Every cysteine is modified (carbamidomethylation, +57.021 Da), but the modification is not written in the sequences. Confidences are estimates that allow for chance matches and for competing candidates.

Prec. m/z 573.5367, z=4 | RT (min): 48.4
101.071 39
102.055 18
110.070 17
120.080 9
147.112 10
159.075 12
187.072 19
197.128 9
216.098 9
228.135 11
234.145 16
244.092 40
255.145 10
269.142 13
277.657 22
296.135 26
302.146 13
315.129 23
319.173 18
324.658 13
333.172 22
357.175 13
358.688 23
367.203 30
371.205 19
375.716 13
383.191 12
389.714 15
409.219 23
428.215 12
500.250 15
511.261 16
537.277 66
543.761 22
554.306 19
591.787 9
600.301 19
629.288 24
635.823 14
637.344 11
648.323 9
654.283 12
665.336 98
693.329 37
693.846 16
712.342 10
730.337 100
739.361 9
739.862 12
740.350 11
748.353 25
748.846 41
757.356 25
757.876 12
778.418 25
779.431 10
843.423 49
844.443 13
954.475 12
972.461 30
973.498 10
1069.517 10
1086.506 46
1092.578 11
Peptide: ASHLQQLQDALNELTEEHSK
Confidence: 0.99
Could also be: none close
Modified residues: none
Formula: C96H155N29O36
Monoisotopic mass: 2290.1190 Da
Error: -0.5 ppm
Protein: Nuclear mitotic apparatus protein 1 (NUMA1, Q14980)
Taxon: Homo sapiens
Fragment ions:
730.337  y6
665.336  b6
537.277  b5
843.423  y7
1086.506  y9
748.846  y13-NH3^2
244.092  int. QD
101.071  imm. Q
693.329  y12^2
972.461  y8
296.135  b3
748.353  y13-H2O^2
757.356  y13^2
778.418  b7
629.288  y5
409.219  b4
315.129  int. QDA
333.172  b6^2
543.761  y9^2
187.072  int. DA
371.205  y3
600.301  y10^2
102.055  imm. E
110.070  imm. H
511.261  b9^2
234.145  y2
500.250  y4
389.714  b7^2
635.823  y11^2
324.658  b6-NH3^2
269.142  b5^2
357.175  int. LQD
428.215  int. LQDA
159.075  b2
228.135  int. LN
637.344  a6
147.112  y1
591.787  y10-NH3^2
216.098  int. QD-CO

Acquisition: Organism of origin: Homo sapiens. Fragmented by HCD.